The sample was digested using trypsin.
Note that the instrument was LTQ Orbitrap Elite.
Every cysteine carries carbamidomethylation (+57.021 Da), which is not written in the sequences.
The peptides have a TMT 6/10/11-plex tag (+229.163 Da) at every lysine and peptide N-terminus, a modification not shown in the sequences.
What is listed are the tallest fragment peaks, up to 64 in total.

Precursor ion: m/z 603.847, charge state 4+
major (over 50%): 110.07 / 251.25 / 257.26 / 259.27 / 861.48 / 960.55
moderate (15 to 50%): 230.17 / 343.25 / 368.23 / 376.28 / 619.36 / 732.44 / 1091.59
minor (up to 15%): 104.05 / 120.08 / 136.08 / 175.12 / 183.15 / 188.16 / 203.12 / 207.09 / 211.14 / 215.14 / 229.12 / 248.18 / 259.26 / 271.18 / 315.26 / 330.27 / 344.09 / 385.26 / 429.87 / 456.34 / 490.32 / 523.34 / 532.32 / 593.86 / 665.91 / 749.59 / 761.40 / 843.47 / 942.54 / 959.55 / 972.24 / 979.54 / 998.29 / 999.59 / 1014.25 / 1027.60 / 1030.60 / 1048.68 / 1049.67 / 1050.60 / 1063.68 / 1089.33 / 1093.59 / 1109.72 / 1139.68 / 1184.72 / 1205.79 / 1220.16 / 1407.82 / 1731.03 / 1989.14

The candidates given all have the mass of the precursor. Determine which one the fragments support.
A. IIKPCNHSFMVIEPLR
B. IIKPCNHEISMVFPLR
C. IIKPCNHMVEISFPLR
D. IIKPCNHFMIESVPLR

C = IIKPCNHMVEISFPLR. Per candidate, the matched b and y ions number 6 for A, 7 for B, 11 for C and 6 for D.

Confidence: firm
Peak annotations:
175.12 y1+
385.26 y3+
532.32 y4+
619.36 y5+
732.44 y6+
861.48 y7+
960.55 y8+
1091.59 y9+
343.25 b1+
456.34 b2+
1184.72 b6+
271.18 y2-NH3+
368.23 y3-NH3+
843.47 y7-H2O+
942.54 y8-H2O+
315.26 a1+
183.15 internal PL-CO
211.14 internal PL
229.12 internal VE
104.05 immonium M
110.07 immonium H
120.08 immonium F
230.17 whole tag